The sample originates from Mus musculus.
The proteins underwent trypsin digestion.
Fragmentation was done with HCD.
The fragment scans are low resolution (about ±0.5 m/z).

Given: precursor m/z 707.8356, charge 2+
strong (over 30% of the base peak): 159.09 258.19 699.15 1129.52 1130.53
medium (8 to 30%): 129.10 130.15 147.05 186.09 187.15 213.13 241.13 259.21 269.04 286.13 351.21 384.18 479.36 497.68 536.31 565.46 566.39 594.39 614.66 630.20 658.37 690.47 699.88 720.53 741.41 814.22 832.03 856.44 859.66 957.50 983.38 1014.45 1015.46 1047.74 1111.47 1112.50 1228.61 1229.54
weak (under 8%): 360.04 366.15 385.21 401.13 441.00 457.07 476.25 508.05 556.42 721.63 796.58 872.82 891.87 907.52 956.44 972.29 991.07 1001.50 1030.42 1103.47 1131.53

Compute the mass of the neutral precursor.
Take the m/z, subtract 1.00728, multiply what remains by 2, and you get 1413.657 Da.

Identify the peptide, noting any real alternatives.
- WVDGTDFDKGFK (secure)

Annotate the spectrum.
[(129.10, "y1-H2O+"), (147.05, "y1+"), (258.19, "a2+"), (286.13, "b2+"), (351.21, "y3+"), (384.18, "b3-NH3+"), (401.13, "b3+"), (479.36, "y4+ or y8++"), (508.05, "y9++"), (556.42, "y10-H2O++"), (565.46, "y10++"), (594.39, "y5+"), (699.15, "precursor-H2O++"), (741.41, "y6+"), (856.44, "y7+"), (957.50, "y8+"), (1014.45, "y9+"), (1015.46, "y9+ M+1"), (1103.47, "b10-H2O+"), (1111.47, "y10-H2O+"), (1129.52, "y10+"), (1130.53, "y10+ M+1"), (1228.61, "y11+"), (1229.54, "y11+ M+1")]

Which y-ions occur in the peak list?
y1, y3, y5, y6, y7, y8, y9, y10 and y11.

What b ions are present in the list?
b2 and b3.

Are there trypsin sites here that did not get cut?
No cut occurred after K9, so the count is 1.